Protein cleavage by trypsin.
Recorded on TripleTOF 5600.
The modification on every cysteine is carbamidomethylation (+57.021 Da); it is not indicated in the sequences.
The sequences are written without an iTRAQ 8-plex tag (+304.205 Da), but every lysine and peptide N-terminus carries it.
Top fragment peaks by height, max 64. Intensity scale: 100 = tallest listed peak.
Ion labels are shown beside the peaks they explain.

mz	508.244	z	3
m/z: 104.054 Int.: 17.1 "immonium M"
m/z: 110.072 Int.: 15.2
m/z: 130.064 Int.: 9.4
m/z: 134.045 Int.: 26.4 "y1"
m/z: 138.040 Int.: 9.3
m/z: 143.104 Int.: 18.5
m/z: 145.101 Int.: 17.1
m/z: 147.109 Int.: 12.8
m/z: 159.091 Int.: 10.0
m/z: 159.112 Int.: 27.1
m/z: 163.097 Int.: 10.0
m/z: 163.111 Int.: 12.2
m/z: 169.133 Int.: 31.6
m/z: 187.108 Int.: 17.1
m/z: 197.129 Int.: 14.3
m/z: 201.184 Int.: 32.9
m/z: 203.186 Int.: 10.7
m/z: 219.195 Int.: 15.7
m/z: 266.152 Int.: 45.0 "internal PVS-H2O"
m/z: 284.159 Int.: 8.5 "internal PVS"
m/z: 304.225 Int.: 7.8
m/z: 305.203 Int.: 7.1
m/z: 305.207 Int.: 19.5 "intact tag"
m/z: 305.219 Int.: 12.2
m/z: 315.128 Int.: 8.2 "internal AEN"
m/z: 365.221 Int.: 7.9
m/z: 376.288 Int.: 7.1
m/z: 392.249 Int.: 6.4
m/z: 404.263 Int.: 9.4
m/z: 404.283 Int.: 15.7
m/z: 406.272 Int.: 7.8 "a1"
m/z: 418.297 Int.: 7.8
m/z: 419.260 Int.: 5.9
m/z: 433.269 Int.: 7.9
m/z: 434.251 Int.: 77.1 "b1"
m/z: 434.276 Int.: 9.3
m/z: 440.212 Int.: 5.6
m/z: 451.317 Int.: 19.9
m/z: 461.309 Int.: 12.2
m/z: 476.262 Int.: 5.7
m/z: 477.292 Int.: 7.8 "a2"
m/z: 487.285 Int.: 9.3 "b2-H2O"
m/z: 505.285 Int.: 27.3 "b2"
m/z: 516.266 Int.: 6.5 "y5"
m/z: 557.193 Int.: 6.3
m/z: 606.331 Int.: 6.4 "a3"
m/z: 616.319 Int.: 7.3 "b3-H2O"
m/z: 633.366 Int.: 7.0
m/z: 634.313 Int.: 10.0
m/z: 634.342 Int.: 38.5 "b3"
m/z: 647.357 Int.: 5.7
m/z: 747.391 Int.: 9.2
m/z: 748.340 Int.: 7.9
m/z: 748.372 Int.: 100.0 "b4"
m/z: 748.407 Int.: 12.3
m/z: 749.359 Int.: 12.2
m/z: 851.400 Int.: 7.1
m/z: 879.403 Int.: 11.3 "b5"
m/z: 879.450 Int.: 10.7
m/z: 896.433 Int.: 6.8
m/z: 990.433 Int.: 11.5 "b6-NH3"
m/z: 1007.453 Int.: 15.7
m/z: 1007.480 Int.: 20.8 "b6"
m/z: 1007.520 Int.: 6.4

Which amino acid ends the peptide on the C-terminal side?
D, that is, aspartate.

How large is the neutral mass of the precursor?
Applying (m/z − 1.00728) × 3 yields 1521.710 Da.

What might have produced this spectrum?
EAENMQPVSVD (confident, 99%)